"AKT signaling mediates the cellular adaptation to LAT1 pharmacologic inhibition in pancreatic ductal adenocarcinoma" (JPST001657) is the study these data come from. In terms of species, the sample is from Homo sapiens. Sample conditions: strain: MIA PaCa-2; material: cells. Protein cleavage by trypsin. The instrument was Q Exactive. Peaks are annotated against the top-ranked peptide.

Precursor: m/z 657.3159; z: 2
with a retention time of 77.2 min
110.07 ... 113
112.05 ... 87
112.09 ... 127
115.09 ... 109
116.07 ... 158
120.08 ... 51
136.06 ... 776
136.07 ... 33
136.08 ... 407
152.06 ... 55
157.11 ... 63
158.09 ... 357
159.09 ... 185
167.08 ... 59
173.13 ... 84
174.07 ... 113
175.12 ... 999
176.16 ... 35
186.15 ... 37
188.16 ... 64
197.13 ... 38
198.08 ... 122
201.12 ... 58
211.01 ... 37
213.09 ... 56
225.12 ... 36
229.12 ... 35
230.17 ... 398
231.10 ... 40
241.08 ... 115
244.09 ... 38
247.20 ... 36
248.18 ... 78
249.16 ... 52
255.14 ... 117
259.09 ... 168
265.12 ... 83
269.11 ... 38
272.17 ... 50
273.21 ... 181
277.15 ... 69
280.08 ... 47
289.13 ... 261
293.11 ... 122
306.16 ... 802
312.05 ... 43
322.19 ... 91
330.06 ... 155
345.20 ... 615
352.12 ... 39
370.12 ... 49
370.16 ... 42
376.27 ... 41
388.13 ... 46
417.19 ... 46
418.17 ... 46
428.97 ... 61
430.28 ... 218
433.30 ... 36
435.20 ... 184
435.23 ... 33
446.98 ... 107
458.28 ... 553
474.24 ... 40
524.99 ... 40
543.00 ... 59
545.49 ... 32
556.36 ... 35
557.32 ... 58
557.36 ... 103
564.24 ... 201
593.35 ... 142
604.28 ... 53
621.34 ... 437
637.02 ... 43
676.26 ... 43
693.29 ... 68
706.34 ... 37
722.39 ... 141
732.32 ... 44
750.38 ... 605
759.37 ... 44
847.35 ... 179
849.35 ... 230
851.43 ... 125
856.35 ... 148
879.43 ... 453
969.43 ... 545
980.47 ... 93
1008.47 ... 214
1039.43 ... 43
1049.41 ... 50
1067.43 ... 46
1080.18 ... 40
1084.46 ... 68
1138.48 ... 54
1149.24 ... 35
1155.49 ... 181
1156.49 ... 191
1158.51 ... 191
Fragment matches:
| m/z | ion |
|---|---|
| 175.12 | y1 +R |
| 306.16 | y2 +M |
| 435.20 | y3 +E |
| 564.24 | y4 +E |
| 693.29 | y5 +E |
| 856.35 | y6 +Y |
| 969.43 | y7 +L |
| 345.20 | b1 +(tmt)-D |
| 458.28 | b2 +L |
| 621.34 | b3 +Y |
| 750.38 | b4 +E |
| 879.43 | b5 +E |
| 1008.47 | b6 +E |
| 157.11 | y1-H2O |
| 158.09 | y1-NH3 |
| 289.13 | y2-NH3 |
| 417.19 | y3-H2O |
| 418.17 | y3-NH3 |
| 676.26 | y5-NH3 |
| 430.28 | a2 |
| 593.35 | a3 |
| 722.39 | a4 |
| 851.43 | a5 |
| 980.47 | a6 |
| 231.10 | int. EE-CO |
| 241.08 | int. EE-H2O |
| 249.16 | int. LY-CO |
| 259.09 | int. EE |
| 265.12 | int. YE-CO |
| 277.15 | int. LY |
| 293.11 | int. YE |
| 370.12 | int. EEE-H2O |
| 388.13 | int. EEE |
| 112.09 | imm(R-NH3) |
| 136.08 | imm(Y) |
| 230.17 | whole tag |
Interpretation: (tmt)-DLYEEEMR (confidence 0.99)
Explained intensity: 62% | Backbone bonds with an ion: 7 of 7 | From protein: Vimentin (VIM, P08670) | Protein positions: 148-155 | Taxon: Homo sapiens | Observed mass: 1312.617 Da | Stretches of unproven order: none